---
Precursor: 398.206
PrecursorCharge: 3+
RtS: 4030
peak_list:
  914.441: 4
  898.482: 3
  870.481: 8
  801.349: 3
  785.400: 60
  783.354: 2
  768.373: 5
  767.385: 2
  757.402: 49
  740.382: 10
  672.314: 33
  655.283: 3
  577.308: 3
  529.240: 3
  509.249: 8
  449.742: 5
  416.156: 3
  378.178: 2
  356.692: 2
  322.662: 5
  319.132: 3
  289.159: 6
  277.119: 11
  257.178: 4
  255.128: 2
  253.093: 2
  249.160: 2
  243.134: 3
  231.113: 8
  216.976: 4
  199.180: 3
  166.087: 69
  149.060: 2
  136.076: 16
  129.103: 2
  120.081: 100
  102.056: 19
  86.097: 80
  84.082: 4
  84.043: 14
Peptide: KQHDYIIEF
Match confidence: 0.99
Mods: none
Chemical formula: C56H81N13O16
Bonds covered: 5 of 8
Protein match: CD109 antigen (CD109, Q6YHK3)
Position in protein: 345-353
Protein's organism: Homo sapiens
Precursor neutral mass: 1191.596 Da
Order not fixed by the main ion series: K1-D4
Marked peaks: 84.04 is immonium E-H2O, 84.08 is immonium K-NH3, 86.10 is immonium L/I, 102.06 is immonium E, 120.08 is immonium F, 136.08 is immonium Y, 166.09 is y1, 243.13 is int. IE, 253.09 is int. HD, 255.13 is b4++, 277.12 is y2-H2O, 416.16 is int. HDY, 449.74 is b7++, 509.25 is b4, 529.24 is int. HDYI, 655.28 is b5-NH3, 672.31 is b5, 757.40 is a6, 767.39 is b6-H2O, 768.37 is b6-NH3, 785.40 is b6, 870.48 is a7, 898.48 is b7

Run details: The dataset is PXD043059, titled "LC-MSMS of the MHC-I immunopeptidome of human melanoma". Sample organism: Homo sapiens. Conditions of this sample: extract: MHC class I immunoprecipitated peptides. The workflow contained no protease digestion step. The experiment used orbitrap as its mass spectrometer.